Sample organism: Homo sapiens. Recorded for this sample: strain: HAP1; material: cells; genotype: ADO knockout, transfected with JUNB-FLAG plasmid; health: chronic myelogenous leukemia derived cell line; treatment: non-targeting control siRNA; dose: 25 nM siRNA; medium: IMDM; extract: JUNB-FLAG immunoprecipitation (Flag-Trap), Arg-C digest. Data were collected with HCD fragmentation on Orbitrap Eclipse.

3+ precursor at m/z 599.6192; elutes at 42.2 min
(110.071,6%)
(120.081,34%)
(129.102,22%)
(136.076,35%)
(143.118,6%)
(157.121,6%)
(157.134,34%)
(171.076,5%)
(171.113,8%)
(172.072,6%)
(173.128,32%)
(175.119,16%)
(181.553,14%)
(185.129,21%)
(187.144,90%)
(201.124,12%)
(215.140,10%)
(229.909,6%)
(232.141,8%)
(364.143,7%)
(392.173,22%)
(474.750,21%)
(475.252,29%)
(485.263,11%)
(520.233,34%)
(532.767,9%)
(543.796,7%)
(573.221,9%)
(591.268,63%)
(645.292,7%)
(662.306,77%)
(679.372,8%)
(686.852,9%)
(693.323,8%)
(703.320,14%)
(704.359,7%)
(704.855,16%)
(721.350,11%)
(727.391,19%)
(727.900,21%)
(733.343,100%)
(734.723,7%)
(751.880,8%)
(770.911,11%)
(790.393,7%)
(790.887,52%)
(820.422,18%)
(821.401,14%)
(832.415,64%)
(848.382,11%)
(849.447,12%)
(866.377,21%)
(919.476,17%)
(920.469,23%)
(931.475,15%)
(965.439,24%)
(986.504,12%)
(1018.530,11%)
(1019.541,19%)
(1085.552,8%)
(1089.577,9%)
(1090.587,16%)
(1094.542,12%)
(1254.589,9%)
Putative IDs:
1. AIETQC[Carbamidomethyl]YVVAAAQC[Carbamidomethyl]GR (near certain)
Molecular formula: C74H121N23O25S2; Stretches of unproven order: A1-I2, E3-Q5
Peak annotations: {"136.08": "Imm-Y", "143.12": "int(VA-CO)", "157.13": "a(2)+", "171.11": "int(VA)", "175.12": "y(1)+", "185.13": "b(2)+", "232.14": "y(2)+", "392.17": "y(3)+", "520.23": "y(4)+", "591.27": "y(5)+", "662.31": "y(6)+", "703.32": "b(6)+", "733.34": "y(7)+", "832.42": "y(8)+", "866.38": "b(7)+", "931.48": "y(9)+", "965.44": "b(8)+", "1094.54": "y(10)+", "1254.59": "y(11)+"}